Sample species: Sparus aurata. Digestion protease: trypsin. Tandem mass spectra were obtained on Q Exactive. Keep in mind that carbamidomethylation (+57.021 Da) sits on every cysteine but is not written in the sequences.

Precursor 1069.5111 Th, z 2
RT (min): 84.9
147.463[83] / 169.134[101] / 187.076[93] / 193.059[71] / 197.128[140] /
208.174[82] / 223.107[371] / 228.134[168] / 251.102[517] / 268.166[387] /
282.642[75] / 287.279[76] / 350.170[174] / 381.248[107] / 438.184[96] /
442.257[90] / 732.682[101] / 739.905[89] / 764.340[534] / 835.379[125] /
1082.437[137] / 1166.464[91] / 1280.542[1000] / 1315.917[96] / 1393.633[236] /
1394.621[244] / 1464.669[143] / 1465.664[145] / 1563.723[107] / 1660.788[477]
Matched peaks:
438.184  y3 +MCK
764.340  y7
835.379  y8 +A
1082.437  y10 +SC
1280.542  y12 +PT
1393.633  y13 +L
1464.669  y14 +A
1563.723  y15 +V
1660.788  y16 +P
251.102  b2 +SY
350.170  b3 +V
1166.464  y11-NH3
223.107  a2
169.134  PV-CO internal
197.128  PV internal
228.134  VQ internal
268.166  PVA internal
381.248  PVAL internal
1465.664  y14+i
First choice: SYVQPVALPTSCAPAGTMCK (0.99)
Molecular formula: C91H148N24O29S3
Theoretical neutral mass: 2137.0006 Da
Precursor mass error: +3.3 ppm
Explained intensity: 82%
Measured neutral mass: 2137.008 Da
Cleavage: one end was not made by the enzyme